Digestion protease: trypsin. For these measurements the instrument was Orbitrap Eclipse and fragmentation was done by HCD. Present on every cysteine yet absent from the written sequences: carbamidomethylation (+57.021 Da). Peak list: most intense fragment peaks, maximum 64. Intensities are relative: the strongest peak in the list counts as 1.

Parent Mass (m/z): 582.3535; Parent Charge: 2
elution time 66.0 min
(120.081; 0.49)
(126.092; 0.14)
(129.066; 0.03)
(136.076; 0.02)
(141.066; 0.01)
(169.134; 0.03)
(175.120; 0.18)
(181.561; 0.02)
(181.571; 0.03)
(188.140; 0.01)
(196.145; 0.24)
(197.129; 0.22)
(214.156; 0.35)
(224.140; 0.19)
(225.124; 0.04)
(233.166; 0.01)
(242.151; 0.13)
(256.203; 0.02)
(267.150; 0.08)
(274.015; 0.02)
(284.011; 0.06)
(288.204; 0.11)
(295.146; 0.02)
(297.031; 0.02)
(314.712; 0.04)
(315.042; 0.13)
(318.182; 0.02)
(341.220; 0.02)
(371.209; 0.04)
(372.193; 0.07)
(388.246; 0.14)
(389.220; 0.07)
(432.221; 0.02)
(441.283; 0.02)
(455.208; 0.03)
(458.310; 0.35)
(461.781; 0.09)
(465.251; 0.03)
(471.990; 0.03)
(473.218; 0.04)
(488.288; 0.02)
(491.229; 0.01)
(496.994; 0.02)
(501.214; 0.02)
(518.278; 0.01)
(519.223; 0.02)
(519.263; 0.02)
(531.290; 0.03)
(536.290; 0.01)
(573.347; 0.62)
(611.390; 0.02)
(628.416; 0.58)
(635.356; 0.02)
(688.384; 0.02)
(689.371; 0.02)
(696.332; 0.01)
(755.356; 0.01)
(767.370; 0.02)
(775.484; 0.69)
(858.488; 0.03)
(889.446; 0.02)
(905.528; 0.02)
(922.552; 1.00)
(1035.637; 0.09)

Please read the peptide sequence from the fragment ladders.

The 2+ precursor at m/z 582.3535 corresponds to a neutral mass of 1162.692 Da.

The y series goes from the C-terminus, and its starting value is water plus a proton (19.018):
y1 175.120: +156.102 = R
y2 288.204: +113.084 = L/I
y(n) 458.310: +170.106 = a gap (could be A + V, or G + L/I, in either order)
y(n) 628.416: +170.106 = a gap (could be A + V, or G + L/I, in either order)
y(n) 775.484: +147.068 = F
y(n) 922.552: +147.068 = F
y(n) 1035.637: +113.085 = L/I
Delta mass, final y ion to intact peptide (MH+): 128.06 = Q

b ladder, read from the N-terminal end, beginning with a proton (1.007):
b2 242.151: +241.144 = a gap (could be L/I + Q, in either order)
b3 389.220: +147.069 = F
b4 536.290: +147.070 = F

Together the steps give QLFF<170.106><170.106>LR, with each open stretch written as its mass. Any L could be I.

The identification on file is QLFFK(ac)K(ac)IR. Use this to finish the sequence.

170.106: K(ac), 170.106 by calculation
170.106: K(ac), 170.106 by calculation
Whole peptide: calculated 1162.686 Da, measured 1162.692.

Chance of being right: 0.90
Annotation:
  120.081 imm F
  126.092 imm K(ac)-NH3
  175.120 y1+
  214.156 a2+
  224.140 b2-H2O+
  225.124 b2-NH3+
  242.151 b2+
  267.150 internal-FF-CO
  288.204 y2+
  295.146 internal-FF
  314.712 y4++
  318.182 internal-FK(ac)
  341.220 internal-K(ac)K(ac)
  371.209 b3-H2O+
  372.193 b3-NH3+
  388.246 y5++
  389.220 b3+
  441.283 y3-NH3+
  458.310 y3+
  461.781 y6++
  465.251 internal-FFK(ac)
  488.288 internal-FK(ac)K(ac)
  518.278 b4-H2O+
  519.263 b4-NH3+
  536.290 b4+
  573.347 prec-H2O++
  611.390 y4-NH3+
  628.416 y4+
  635.356 internal-FFK(ac)K(ac)
  688.384 b5-H2O+
  689.371 b5-NH3+
  775.484 y5+
  858.488 b6-H2O+
  905.528 y6-NH3+
  922.552 y6+
  1035.637 y7+